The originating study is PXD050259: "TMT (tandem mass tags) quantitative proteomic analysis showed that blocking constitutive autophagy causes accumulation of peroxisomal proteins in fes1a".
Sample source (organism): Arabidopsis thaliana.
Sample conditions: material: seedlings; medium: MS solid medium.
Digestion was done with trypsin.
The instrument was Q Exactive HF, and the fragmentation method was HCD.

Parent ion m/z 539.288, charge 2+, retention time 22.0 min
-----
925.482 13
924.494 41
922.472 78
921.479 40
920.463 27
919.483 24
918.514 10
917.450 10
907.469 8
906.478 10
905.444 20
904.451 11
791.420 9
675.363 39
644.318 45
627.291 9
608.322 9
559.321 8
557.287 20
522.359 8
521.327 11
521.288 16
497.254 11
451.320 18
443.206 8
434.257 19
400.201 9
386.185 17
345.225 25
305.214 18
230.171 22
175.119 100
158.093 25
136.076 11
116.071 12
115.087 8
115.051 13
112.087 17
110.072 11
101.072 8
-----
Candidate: [TMTpro]-ESPGPMR
Certainty: highly likely, 95%
Calculated monoisotopic mass: 1076.5609 Da
Intensity explained: 41%
Cleavages seen: 4 of 6
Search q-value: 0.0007
Observed mass: 1076.561 Da
Residues the ladder does not order: P3-G4, P5-M6
Interpreted peaks: y1 +R at 175.119, y5 at 557.287, y6 +S at 644.318, b1 +[TMTpro]-E at 434.257, b2 +S at 521.288, b4 +PG at 675.363, y1-NH3 at 158.093, y3-NH3 at 386.185, y4-NH3 at 443.206, y6-NH3 at 627.291, imm(R-NH3) at 112.087, intact tag at 305.214